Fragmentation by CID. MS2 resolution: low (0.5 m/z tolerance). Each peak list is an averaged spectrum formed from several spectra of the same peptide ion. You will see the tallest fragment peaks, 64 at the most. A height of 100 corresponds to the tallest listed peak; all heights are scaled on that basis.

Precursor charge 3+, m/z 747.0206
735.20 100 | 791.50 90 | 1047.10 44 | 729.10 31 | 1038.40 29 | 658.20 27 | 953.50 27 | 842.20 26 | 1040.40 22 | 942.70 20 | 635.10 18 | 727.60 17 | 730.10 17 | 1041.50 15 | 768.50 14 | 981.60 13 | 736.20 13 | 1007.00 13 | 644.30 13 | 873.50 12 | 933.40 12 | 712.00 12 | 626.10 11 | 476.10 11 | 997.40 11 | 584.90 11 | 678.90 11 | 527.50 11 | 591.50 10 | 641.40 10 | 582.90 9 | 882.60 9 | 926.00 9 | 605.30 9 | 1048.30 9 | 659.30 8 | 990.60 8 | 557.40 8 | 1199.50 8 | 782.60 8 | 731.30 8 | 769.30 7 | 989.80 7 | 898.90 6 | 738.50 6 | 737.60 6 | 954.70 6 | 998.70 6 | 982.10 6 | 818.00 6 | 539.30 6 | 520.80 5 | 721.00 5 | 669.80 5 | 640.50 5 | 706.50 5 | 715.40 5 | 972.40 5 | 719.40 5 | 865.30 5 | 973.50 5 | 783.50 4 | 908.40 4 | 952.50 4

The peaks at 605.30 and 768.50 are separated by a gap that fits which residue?
The gap amounts to 163.20; the matching residue is tyrosine (Y) at residue mass 163.06.

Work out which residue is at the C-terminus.
Lysine, i.e. K.

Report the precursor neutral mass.
2238.040 Da; that is (m/z − 1.00728) times 3.

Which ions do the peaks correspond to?
y4 = 476.10; y9²⁺ = 520.80; y10²⁺ = 584.90; y5 = 605.30; b6 = 658.20; b6+i = 659.30; y12²⁺ = 678.90; y6 = 768.50; y14²⁺ = 791.50; b15²⁺ = 818.00; y15²⁺ = 842.20; b8-H2O = 865.30; b16-H2O²⁺ = 873.50; b16²⁺ = 882.60; y16²⁺ = 898.90; b17²⁺ = 926.00; y17²⁺ = 942.70; y8 = 953.50; b18-H2O²⁺ = 981.60; b18²⁺ = 990.60; y9 = 1040.40; y9+i = 1041.50; b19²⁺ = 1047.10; b11 = 1199.50

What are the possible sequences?
NLQSNTPQSTQSGQYESEIK
Confidence: almost certain

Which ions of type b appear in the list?
b6, b11, b15, b16, b17, b18 and b19.

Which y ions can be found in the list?
y4, y5, y6, y8, y9, y10, y12, y14, y15, y16 and y17.

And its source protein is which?
Spindle pole body protein pcp1 (pcp1, Q92351), residues 1081 to 1100.

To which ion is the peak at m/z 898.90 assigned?
Ion: y16²⁺. m/z: 898.90. Corresponds to the last 16 residues (NTPQSTQSGQYESEIK), charge 2+.